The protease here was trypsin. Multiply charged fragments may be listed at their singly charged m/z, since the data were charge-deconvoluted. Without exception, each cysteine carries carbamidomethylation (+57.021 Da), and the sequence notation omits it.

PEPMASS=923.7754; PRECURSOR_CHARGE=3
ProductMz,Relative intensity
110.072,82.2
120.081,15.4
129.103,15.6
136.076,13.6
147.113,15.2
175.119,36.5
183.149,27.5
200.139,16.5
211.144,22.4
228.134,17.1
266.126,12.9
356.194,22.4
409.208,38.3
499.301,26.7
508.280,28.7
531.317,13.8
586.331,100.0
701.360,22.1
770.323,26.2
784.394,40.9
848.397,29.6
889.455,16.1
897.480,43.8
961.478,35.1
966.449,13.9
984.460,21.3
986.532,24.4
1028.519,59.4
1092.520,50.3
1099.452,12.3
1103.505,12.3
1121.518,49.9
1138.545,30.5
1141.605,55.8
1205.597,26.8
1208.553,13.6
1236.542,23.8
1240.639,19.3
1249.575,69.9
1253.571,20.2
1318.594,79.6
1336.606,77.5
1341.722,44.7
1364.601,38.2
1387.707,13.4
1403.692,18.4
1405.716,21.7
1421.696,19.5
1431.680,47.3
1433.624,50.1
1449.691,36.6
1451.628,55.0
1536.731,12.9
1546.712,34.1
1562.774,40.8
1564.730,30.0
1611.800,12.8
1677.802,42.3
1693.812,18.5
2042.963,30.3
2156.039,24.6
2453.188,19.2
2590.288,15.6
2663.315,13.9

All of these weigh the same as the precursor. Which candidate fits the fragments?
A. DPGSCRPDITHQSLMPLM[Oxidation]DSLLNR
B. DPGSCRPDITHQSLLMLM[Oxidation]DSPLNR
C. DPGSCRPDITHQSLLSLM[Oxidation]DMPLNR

The answer is B, DPGSCRPDITHQSLLMLM[Oxidation]DSPLNR. Count the b and y ions that match: 9 for A, 15 for B and 11 for C.

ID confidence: 0.99
Interpreted peaks: y1 = 175.119, y4 = 499.301, y5 = 586.331, y6 = 701.360, y7 = 848.397, y8 = 961.478, y9 = 1092.520, y10 = 1205.597, y12 = 1405.716, b7 = 770.323, b11 = 1236.542, b12 = 1364.601, b13 = 1451.628, b14 = 1564.730, b15 = 1677.802, y7-64 = 784.394, y8-64 = 897.480, y9-64 = 1028.519, y10-64 = 1141.605, y12-64 = 1341.722, y12-18 = 1387.707, y23-64 = 2590.288, b13-18 = 1433.624, b14-18 = 1546.712, a11 = 1208.553, a12 = 1336.606, a14 = 1536.731, imm(H) = 110.072